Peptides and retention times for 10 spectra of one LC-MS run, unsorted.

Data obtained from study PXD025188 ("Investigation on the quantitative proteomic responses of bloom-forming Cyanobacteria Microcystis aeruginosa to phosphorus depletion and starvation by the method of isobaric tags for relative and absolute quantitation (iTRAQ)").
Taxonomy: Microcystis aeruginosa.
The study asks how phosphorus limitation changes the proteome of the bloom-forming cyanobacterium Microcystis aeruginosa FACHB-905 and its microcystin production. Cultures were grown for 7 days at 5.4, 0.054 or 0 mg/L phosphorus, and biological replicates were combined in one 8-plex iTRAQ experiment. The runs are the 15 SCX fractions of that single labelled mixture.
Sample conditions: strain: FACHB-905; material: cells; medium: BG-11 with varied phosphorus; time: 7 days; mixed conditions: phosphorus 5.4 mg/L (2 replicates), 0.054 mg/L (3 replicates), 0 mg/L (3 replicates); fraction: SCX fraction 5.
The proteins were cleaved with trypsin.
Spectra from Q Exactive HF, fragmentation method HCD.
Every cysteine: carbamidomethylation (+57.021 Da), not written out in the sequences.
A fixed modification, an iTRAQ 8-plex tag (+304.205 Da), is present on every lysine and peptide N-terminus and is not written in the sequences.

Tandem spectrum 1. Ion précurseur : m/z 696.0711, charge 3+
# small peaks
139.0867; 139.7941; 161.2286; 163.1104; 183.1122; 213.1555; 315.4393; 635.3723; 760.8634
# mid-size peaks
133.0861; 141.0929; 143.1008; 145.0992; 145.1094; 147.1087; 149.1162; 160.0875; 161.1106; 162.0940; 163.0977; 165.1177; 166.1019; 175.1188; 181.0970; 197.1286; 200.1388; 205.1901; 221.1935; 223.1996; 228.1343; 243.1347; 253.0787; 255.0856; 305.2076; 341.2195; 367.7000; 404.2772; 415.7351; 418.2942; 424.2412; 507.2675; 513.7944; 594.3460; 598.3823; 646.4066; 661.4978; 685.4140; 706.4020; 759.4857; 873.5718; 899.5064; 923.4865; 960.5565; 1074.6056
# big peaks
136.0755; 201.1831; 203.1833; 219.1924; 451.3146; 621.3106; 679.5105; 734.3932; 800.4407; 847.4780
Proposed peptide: SDNLILNLVDSFK - high, 99%
Matched peaks: 451.3146 = y1, 507.2675 = b2, 598.3823 = y2, 621.3106 = b3, 685.4140 = y3, 706.4020 = a4, 734.3932 = b4, 800.4407 = y4, 847.4780 = b5, 899.5064 = y5, 960.5565 = b6, 1074.6056 = b7
Recorded at 53.6 min

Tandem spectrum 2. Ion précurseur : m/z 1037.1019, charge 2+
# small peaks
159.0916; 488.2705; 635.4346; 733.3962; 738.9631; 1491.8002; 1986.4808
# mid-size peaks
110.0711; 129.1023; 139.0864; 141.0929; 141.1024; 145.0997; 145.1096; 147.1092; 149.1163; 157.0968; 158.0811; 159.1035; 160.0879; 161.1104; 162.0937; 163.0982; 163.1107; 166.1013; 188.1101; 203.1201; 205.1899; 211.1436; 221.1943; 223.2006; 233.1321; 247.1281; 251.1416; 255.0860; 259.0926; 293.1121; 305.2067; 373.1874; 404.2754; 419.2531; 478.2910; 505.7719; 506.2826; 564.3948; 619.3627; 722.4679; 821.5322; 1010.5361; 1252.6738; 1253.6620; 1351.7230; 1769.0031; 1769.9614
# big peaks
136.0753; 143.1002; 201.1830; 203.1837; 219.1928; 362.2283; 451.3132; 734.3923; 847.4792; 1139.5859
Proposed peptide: GGSLDLYELVSAIK - high, 99%
Matched peaks: 136.0753 = Y immonium, 293.1121 = YE internal, 362.2283 = b1, 419.2531 = b2, 451.3132 = y1, 478.2910 = a3, 488.2705 = b3-H2O, 506.2826 = b3, 564.3948 = y2, 619.3627 = b4, 635.4346 = y3, 722.4679 = y4, 734.3923 = b5, 821.5322 = y5, 847.4792 = b6, 1010.5361 = b7, 1139.5859 = b8, 1252.6738 = b9, 1351.7230 = b10, 1491.8002 = b12-H2O
Recorded at 46.9 min

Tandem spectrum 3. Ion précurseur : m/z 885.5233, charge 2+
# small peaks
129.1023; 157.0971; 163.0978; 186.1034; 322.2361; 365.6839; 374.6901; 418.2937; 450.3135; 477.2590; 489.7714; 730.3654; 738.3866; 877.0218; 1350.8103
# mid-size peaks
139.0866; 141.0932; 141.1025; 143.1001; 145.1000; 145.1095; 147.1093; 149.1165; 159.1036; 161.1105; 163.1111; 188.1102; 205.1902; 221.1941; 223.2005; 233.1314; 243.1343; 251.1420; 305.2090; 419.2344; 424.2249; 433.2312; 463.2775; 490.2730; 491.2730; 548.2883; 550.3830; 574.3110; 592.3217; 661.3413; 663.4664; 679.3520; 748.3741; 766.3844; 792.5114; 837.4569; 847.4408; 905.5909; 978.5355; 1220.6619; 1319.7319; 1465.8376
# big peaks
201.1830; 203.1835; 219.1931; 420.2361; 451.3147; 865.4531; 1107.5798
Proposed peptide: DATSSVIELVK - high, 99%
Matched peaks: 243.1343 = IE internal, 305.2090 = tag ion, 420.2361 = b1, 451.3147 = y1, 463.2775 = a2, 491.2730 = b2, 550.3830 = y2, 574.3110 = b3-H2O, 592.3217 = b3, 661.3413 = b4-H2O, 663.4664 = y3, 679.3520 = b4, 738.3866 = a5, 748.3741 = b5-H2O, 766.3844 = b5, 792.5114 = y4, 837.4569 = a6, 847.4408 = b6-H2O, 865.4531 = b6, 905.5909 = y5, 978.5355 = b7, 1107.5798 = b8, 1220.6619 = b9, 1319.7319 = b10, 1350.8103 = y10
Recorded at 30.1 min

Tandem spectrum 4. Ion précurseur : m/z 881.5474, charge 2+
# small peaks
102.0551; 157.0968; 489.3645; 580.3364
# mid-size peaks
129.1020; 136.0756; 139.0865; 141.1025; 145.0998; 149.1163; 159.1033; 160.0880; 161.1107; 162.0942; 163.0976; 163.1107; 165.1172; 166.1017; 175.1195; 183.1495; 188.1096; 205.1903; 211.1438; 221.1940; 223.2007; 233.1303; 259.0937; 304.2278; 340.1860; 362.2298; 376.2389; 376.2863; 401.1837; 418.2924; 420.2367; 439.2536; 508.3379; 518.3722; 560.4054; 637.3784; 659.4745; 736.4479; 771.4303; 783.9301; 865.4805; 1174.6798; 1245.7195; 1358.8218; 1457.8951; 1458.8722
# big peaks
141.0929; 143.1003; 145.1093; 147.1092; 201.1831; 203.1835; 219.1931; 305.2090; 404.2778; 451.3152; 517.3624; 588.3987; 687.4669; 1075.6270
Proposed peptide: VLAVPLEVEGK - high, 99%
Matched peaks: 102.0551 = E immonium, 305.2090 = tag ion, 340.1860 = PLE internal, 376.2863 = a1, 404.2778 = b1, 439.2536 = VPLE internal, 451.3152 = y1, 489.3645 = a2, 508.3379 = y2, 517.3624 = b2, 560.4054 = a3, 588.3987 = b3, 637.3784 = y3, 659.4745 = a4, 687.4669 = b4, 736.4479 = y4, 865.4805 = y5, 1075.6270 = y7, 1174.6798 = y8, 1245.7195 = y9, 1358.8218 = y10
Recorded at 34.9 min

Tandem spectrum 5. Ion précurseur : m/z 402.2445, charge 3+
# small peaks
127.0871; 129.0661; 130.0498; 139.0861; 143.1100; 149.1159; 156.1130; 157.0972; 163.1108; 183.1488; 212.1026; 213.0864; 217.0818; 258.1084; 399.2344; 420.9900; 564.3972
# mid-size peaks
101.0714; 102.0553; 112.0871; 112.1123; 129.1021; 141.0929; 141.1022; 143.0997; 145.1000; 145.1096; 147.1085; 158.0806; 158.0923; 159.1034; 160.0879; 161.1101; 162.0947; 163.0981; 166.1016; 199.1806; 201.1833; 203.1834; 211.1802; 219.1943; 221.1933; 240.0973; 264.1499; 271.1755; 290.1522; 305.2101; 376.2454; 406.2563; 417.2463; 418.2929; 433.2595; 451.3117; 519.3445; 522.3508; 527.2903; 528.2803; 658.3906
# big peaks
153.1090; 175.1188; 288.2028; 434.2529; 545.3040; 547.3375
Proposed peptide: ELIQEIR - high, 99%
Matched peaks: 101.0714 = Q immonium, 102.0553 = E immonium, 112.0871 = R-NH3 immonium, 158.0923 = y1-NH3, 175.1188 = y1, 240.0973 = QE-H2O internal, 258.1084 = QE internal, 264.1499 = y4-H2O++, 271.1755 = y2-NH3, 288.2028 = y2, 305.2101 = tag ion, 399.2344 = y3-H2O, 406.2563 = a1, 417.2463 = y3, 434.2529 = b1, 519.3445 = a2, 527.2903 = y4-H2O, 528.2803 = y4-NH3, 545.3040 = y4, 547.3375 = b2, 658.3906 = y5
Recorded at 25.7 min

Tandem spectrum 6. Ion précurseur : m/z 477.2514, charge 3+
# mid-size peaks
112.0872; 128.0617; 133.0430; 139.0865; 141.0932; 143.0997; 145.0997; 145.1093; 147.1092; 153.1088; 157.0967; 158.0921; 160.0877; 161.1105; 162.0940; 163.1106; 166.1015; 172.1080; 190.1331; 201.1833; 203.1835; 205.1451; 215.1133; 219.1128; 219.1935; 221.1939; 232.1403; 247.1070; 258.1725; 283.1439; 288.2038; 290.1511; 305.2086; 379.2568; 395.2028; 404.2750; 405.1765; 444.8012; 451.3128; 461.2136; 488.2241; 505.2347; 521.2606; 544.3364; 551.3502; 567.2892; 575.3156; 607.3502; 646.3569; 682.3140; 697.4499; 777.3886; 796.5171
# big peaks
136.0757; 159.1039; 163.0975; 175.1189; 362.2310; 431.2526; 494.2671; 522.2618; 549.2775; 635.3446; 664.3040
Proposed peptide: GCLIDATYGR - high, 99%
Matched peaks: 112.0872 = R-NH3 immonium, 133.0430 = C(cam) immonium, 136.0757 = Y immonium, 158.0921 = y1-NH3, 175.1189 = y1, 215.1133 = y2-NH3, 232.1403 = y2, 362.2310 = b1, 395.2028 = y3, 494.2671 = a2, 522.2618 = b2, 549.2775 = y5-H2O, 567.2892 = y5, 607.3502 = a3, 635.3446 = b3, 664.3040 = y6-H2O, 682.3140 = y6, 777.3886 = y7-H2O
Recorded at 20.4 min

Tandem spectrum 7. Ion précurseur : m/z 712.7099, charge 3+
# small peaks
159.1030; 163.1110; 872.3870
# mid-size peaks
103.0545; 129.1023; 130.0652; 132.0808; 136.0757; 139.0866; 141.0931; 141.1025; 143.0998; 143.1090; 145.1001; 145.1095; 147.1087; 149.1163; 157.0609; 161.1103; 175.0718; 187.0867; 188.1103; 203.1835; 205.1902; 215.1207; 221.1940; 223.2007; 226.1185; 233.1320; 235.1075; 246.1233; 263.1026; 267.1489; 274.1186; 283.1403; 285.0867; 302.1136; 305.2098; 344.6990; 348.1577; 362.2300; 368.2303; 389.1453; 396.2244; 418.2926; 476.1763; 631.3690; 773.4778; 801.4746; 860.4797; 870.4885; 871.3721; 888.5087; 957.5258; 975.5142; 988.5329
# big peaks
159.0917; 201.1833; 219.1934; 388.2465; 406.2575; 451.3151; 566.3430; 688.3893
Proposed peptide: TPQGLSSWDFFDK - high, 99%
Matched peaks: 159.0917 = W immonium, 283.1403 = PQG internal, 305.2098 = tag ion, 389.1453 = SWD internal, 396.2244 = PQGL internal, 406.2575 = b1, 451.3151 = y1, 476.1763 = SSWD internal, 566.3430 = y2, 631.3690 = b3, 688.3893 = b4, 773.4778 = a5, 801.4746 = b5, 860.4797 = y4, 870.4885 = b6-H2O, 888.5087 = b6, 957.5258 = b7-H2O, 975.5142 = y5
Recorded at 39.5 min

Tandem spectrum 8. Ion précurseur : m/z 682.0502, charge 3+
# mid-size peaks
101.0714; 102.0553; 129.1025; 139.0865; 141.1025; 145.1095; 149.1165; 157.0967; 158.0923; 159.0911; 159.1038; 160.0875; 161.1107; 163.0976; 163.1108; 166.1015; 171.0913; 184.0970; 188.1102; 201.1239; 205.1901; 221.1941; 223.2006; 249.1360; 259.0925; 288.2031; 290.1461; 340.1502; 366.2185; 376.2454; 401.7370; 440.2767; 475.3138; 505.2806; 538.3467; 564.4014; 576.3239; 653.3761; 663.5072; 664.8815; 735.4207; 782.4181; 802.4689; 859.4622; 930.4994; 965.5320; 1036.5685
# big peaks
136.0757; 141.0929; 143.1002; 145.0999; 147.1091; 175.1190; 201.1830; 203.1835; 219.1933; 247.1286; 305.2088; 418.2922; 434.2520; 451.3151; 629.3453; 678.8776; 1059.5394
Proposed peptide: IQQGAYALIEDSK - fairly high, 90%
Matched peaks: 101.0714 = Q immonium, 102.0553 = E immonium, 136.0757 = Y immonium, 305.2088 = tag ion, 418.2922 = b1, 451.3151 = y1, 538.3467 = y2, 653.3761 = y3, 782.4181 = y4, 802.4689 = b5, 965.5320 = b6, 1036.5685 = b7
Recorded at 34.5 min

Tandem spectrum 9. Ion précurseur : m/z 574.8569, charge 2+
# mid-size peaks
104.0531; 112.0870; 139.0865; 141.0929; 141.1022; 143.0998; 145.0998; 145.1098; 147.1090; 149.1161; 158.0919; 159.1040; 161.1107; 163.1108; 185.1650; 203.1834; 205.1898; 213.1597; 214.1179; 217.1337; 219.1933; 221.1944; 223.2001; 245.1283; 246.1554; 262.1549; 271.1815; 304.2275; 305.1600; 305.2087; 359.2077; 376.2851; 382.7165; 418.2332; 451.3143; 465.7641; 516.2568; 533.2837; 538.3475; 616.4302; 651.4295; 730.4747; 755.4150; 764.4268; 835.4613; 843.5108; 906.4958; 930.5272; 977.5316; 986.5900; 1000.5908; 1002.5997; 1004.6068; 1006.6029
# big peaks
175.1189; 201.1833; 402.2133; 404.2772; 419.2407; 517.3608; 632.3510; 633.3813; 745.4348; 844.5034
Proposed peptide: VLVNPFR - fairly high, 95%
Matched peaks: 112.0870 = R-NH3 immonium, 158.0919 = y1-NH3, 175.1189 = y1, 305.1600 = y2-NH3, 376.2851 = a1, 402.2133 = y3-NH3, 404.2772 = b1, 419.2407 = y3, 516.2568 = y4-NH3, 517.3608 = b2, 533.2837 = y4, 616.4302 = b3, 632.3510 = y5, 730.4747 = b4, 745.4348 = y6
Recorded at 30.9 min

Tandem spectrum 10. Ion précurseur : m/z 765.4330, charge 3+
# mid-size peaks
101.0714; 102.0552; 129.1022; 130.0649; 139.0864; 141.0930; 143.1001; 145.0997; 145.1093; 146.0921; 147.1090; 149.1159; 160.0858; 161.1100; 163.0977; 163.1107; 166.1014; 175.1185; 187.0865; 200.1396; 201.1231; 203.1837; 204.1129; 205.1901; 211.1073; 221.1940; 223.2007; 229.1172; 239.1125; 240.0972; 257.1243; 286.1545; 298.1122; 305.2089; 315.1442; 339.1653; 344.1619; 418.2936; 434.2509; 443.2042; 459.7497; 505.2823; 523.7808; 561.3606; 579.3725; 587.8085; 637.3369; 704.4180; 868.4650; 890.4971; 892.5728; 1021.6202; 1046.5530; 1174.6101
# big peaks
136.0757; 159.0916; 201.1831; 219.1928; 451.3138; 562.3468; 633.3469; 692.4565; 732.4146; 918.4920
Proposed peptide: EAQVWQQVESLIQK - high, 99%
Matched peaks: 101.0714 = Q immonium, 102.0552 = E immonium, 159.0916 = W immonium, 201.1231 = SL internal, 211.1073 = VE-H2O internal, 229.1172 = VE internal, 257.1243 = QQ internal, 286.1545 = VW internal, 305.2089 = tag ion, 315.1442 = WQ internal, 434.2509 = b1, 443.2042 = WQQ internal, 451.3138 = y1, 505.2823 = b2, 561.3606 = y2-H2O, 562.3468 = y2-NH3, 579.3725 = y2, 633.3469 = b3, 692.4565 = y3, 704.4180 = a4, 732.4146 = b4, 890.4971 = a5, 892.5728 = y5, 918.4920 = b5, 1021.6202 = y6, 1046.5530 = b6, 1174.6101 = b7
Recorded at 45.8 min